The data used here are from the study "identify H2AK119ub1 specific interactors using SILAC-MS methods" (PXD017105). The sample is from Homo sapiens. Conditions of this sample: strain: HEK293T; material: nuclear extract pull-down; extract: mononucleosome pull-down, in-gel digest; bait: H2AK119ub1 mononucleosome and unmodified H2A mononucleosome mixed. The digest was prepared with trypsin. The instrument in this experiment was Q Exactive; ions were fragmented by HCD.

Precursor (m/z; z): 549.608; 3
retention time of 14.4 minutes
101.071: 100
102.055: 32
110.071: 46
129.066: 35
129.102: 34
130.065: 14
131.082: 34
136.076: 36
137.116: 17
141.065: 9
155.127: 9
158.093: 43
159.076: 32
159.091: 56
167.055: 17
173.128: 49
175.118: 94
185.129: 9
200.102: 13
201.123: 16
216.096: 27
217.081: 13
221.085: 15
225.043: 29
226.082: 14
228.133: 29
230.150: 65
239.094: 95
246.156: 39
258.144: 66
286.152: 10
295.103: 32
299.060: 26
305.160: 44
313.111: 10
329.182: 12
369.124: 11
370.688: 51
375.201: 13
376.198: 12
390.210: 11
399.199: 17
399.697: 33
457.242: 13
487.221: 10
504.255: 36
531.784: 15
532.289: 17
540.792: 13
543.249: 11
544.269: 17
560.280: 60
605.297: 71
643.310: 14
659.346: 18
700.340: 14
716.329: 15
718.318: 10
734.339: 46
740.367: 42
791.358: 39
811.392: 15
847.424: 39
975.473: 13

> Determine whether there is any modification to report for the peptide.
Yes. On the peptide: carbamidomethylation on the N-terminus.

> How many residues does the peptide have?
14 residues.

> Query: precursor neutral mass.
1645.802 Da, where the mass equals 3 times (m/z − 1.00728).

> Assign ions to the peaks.
  175.118 y1
  390.210 y3
  504.255 y4
  605.297 y5
  734.339 y6
  847.424 y7
  975.473 y8
  159.076 b1
  258.144 b2
  329.182 b3
  457.242 b4
  544.269 b5
  158.093 y1-17
  286.152 y2-17
  487.221 y4-17
  716.329 y6-18
  131.082 a1
  230.150 a2
  101.071 imm(Q)
  102.055 imm(E)

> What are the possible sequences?
[Carbamidomethyl]-TVAQSQQLETNSQR, fairly confident

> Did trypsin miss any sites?
Zero missed sites.

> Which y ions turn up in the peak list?
y1, y3, y4, y5, y6, y7 and y8.

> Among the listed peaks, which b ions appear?
b1, b2, b3, b4 and b5.

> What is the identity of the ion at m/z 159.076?
m/z 159.076 is labelled b1, which refers to the first residue (T), charge 1+.